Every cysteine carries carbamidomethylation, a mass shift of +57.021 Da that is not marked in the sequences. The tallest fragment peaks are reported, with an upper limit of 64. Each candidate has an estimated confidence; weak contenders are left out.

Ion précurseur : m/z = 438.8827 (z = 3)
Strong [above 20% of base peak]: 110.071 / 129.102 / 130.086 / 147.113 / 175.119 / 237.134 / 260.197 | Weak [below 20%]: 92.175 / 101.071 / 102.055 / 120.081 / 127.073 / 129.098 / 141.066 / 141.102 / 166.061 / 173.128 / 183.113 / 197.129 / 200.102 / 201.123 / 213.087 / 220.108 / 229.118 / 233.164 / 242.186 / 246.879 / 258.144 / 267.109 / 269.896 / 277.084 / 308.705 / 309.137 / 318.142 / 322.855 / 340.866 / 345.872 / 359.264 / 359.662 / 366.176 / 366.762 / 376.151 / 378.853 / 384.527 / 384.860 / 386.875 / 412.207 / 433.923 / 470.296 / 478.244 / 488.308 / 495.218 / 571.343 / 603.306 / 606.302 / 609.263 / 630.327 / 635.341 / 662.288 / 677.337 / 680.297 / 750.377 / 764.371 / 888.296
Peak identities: 102.055 (immonium E), 110.071 (immonium H), 129.102 (y1-H2O), 130.086 (y1-NH3), 147.113 (y1), 237.134 (b2), 242.186 (y2-H2O), 260.197 (y2), 359.264 (y3), 366.176 (b3), 376.151 (M(ox)EV internal), 470.296 (y4-H2O), 488.308 (y4), 495.218 (b4), 571.343 (y5-CH4SO), 609.263 (b5), 635.341 (y5), 662.288 (b6-H2O), 680.297 (b6)
Sequence: VHEENAM(ox)EVLK (confidence 99%)
Elemental formula: C55H91N15O20S | Precursor mass error: -1.7 ppm | Bonds covered: 9 of 10 | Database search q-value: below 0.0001 | From protein: Cystathionine gamma-synthase (O-succinylhomoserin (Thiol)-lyase) (metB, B6EMM7) | Protein positions: 255-265 | Order taken from the database: V1-H2

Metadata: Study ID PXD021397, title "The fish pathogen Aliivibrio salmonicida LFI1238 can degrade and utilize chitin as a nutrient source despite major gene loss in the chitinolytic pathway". In terms of species, the sample is from Aliivibrio salmonicida LFI1238. Experimental condition: strain: LFI1238; medium: minimal medium with 1% beta-chitin as sole carbon source; time: mid-exponential phase. enzyme=trypsin. Acquisition details: instrument Q Exactive, fragmentation HCD.